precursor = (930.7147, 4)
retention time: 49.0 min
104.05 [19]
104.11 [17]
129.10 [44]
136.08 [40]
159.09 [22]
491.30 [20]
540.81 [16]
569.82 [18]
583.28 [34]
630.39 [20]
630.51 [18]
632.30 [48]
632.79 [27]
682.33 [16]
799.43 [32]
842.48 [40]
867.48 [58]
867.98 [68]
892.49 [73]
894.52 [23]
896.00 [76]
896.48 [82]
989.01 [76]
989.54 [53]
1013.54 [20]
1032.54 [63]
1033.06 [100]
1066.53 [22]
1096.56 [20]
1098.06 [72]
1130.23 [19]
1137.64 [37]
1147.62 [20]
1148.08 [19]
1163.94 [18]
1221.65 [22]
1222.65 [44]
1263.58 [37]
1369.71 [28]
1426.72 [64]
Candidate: MTTVEGREMLDYVMSWGPMLLGHKDPDVTAAIR (0.90)
Calculated mass: 3718.7980 Da
Error: +8.5 ppm
Explained intensity: 45%
Bond coverage: 10 of 32
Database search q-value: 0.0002
Protein: Glutamate-1-semialdehyde 2,1-aminomutase (hemL, A0A4P6HX69)
Precursor neutral mass: 3718.830 Da
Residues whose order the peaks leave open: M1-V4, E5-D11, Y12-V13, P18-G22, H23-D25, P26-D27, V28-R33
Annotated peaks:
104.05 [19] immonium M
104.11 [17] ?
129.10 [44] ?
136.08 [40] immonium Y
159.09 [22] immonium W
491.30 [20] ?
540.81 [16] ?
569.82 [18] ?
583.28 [34] ?
630.39 [20] y6
630.51 [18] ?
632.30 [48] b11++
632.79 [27] ?
682.33 [16] ?
799.43 [32] ?
842.48 [40] y8
867.48 [58] y16++
867.98 [68] y16++ M+1
892.49 [73] ?
894.52 [23] ?
896.00 [76] y17++
896.48 [82] ?
989.01 [76] y18++
989.54 [53] ?
1013.54 [20] ?
1032.54 [63] y19++
1033.06 [100] ?
1066.53 [22] ?
1096.56 [20] y29+++
1098.06 [72] y20++
1130.23 [19] ?
1137.64 [37] ?
1147.62 [20] ?
1148.08 [19] ?
1163.94 [18] ?
1221.65 [22] ?
1222.65 [44] y11
1263.58 [37] b11
1369.71 [28] ?
1426.72 [64] ?

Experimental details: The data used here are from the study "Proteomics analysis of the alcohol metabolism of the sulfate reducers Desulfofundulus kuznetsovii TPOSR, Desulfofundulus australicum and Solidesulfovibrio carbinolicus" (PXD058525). Sample conditions: material: cells; genotype: wild type; treatment: electron donor: ethanol; dose: 20 mM; medium: sulfate basal medium with cobalt and vitamin B12; time: mid-exponential phase. For digestion, trypsin was used. Precursors were fragmented using HCD; instrument: Orbitrap Exploris 480.